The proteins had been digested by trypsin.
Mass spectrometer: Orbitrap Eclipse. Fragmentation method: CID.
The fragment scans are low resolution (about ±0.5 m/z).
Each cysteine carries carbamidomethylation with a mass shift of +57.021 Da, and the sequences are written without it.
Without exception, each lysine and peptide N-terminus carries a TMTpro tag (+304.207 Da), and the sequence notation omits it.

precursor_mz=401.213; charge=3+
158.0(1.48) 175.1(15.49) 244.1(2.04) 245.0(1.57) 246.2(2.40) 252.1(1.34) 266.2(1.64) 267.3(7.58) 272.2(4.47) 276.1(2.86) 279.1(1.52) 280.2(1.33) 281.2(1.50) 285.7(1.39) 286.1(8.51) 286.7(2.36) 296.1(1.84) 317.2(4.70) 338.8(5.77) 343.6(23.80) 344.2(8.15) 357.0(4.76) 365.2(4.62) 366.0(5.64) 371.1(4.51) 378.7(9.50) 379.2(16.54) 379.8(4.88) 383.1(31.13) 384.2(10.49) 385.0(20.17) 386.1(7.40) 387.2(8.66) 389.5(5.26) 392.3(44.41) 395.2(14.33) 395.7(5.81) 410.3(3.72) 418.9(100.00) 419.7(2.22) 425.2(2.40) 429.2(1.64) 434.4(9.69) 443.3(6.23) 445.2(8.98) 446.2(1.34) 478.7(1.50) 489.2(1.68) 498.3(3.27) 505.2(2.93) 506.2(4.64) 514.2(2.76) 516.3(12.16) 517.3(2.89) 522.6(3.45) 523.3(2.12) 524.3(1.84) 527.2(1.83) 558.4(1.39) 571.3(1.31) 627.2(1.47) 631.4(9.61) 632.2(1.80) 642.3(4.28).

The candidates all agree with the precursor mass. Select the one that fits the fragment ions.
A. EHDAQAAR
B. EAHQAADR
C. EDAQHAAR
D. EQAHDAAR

Candidate A.

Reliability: very strong, 99%
What each peak is: 175.1 y(1), 246.2 y(2), 286.1 b(2)^2, 317.2 y(3), 343.6 b(3)^2, 379.2 b(4)^2, 385.0 y(7)^2, 395.2 p-H2O^3, 434.4 b(1) or b(5)-H2O^2, 443.3 b(5)^2, 445.2 y(4), 446.2 y(4) 13C, 516.3 y(5), 517.3 y(5) 13C, 631.4 y(6), 632.2 y(6) 13C